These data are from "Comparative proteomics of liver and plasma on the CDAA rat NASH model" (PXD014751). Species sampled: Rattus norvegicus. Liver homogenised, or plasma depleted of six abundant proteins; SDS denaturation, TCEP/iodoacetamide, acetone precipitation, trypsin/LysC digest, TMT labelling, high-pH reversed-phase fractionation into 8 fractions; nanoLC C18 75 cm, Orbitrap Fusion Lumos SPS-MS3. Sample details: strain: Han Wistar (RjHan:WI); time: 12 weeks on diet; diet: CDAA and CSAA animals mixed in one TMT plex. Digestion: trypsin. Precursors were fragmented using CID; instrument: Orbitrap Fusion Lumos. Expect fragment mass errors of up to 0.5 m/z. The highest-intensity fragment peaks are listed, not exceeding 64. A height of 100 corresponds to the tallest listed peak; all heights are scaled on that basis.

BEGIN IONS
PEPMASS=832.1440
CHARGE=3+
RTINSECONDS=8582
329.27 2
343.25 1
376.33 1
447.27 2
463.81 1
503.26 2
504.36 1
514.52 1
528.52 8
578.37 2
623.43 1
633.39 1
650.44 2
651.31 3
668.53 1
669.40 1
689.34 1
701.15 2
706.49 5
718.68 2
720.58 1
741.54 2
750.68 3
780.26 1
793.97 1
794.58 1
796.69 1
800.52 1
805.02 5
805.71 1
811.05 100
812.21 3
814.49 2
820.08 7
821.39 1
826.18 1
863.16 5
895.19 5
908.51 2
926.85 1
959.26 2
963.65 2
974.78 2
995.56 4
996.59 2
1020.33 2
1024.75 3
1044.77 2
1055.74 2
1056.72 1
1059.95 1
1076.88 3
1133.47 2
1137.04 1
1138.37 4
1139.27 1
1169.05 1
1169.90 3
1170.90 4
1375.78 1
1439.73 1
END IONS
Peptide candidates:
#1 [TMT6plex]-LLLK[TMT6plex]EPM[Oxidation]TVSSDQMAK[TMT6plex] [95%]
Mods: a TMT 6/10/11-plex tag on the N-terminus, a TMT 6/10/11-plex tag on K4, oxidation on M7 and a TMT 6/10/11-plex tag on K16
Chemical formula: C101[13C]12H195N22[15N]3O32S2
Calculated monoisotopic mass: 2493.4155 Da
Cleavages seen: 6 of 15
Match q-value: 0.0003
Taxon: Rattus norvegicus
Stretches of unproven order: L2-E5, P6-T8, S10-D12, Q13-M14, A15-K16
Matched peaks:
528.52: b5²⁺
895.19: b12²⁺
706.49: y4
995.56: y7
1076.88: y15²⁺
750.68: b9²⁺
1024.75: b14²⁺
701.15: b8²⁺
996.59: y7 13C